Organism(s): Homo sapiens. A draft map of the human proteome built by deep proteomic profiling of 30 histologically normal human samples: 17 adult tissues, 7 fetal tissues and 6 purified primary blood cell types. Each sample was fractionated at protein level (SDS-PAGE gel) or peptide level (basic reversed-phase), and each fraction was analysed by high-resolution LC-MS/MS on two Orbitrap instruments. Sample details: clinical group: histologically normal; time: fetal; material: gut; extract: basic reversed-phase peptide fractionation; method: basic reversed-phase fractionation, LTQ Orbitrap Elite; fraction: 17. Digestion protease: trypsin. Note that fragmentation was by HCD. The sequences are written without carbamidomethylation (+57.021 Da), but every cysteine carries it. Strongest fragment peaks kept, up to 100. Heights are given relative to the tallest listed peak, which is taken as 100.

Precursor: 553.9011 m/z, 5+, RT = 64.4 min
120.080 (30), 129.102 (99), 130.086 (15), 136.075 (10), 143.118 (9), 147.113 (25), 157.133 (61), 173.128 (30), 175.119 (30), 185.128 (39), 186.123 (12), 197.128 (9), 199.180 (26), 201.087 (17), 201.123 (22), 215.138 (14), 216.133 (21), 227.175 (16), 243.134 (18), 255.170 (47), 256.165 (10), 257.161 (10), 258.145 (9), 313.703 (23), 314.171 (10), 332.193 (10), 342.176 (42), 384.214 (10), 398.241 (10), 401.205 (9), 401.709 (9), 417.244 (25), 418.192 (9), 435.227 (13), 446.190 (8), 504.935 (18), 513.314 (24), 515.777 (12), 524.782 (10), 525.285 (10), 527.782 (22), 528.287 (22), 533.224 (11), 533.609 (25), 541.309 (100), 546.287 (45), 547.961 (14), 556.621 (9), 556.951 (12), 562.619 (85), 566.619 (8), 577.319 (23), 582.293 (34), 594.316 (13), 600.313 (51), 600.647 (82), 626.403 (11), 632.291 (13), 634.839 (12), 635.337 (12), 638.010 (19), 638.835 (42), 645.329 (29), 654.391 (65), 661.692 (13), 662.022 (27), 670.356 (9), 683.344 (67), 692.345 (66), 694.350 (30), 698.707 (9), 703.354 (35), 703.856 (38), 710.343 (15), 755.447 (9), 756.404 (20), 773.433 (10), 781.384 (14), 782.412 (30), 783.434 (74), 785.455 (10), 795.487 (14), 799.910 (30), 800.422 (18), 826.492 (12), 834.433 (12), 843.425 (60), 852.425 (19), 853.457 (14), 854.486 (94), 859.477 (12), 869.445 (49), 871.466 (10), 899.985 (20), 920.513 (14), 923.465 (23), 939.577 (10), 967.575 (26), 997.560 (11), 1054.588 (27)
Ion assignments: 175.119 y1 +R, 417.244 y3 +LE, 546.287 y4 +E, 683.344 y5 +H, 342.176 y5^2+, 782.412 y6 +V, 869.445 y7 +S, 435.227 y7^2+, 527.782 y9^2+ +GK, 577.319 y10^2+ +V, 692.345 y12^2+ +DD, 799.910 y14^2+ +SK, 533.609 y14^3+, 843.425 y15^2+ +S, 562.619 y15^3+, 600.313 y16^3+ +L, 638.010 y17^3+ +L, 661.692 y18^3+ +A, 185.128 b2 +AL, 541.309 b5 +RAE, 654.391 b6 +L, 783.434 b7 +E, 662.022 b19^3+, 852.425 y7-NH3, 157.133 a2, 513.314 a5, 173.128 internal LS-CO, 186.123 internal GK, 199.180 internal LL-CO, 201.087 internal AE, 201.123 internal LS, 215.138 internal EL-CO, 216.133 internal SK, 227.175 internal LL, 243.134 internal EL, 314.171 internal AEL, 418.192 internal SSKD, 446.190 internal SKDD, 528.287 y9^2+ isotope, 600.647 y16^3+ isotope
Peptide call: ALRAELEALLSSKDDVGKSVHELER
How sure: very strong, 99%
Calculated monoisotopic mass: 2764.4719 Da | Error: -1.0 ppm | Backbone bonds with an ion: 17 of 24 | From protein: Myosin-14 (MYH14, Q7Z406) | Location: 1525-1549 | Order taken from the database: A1-L2, R3-E5, S12-K13, G17-K18, L23-E24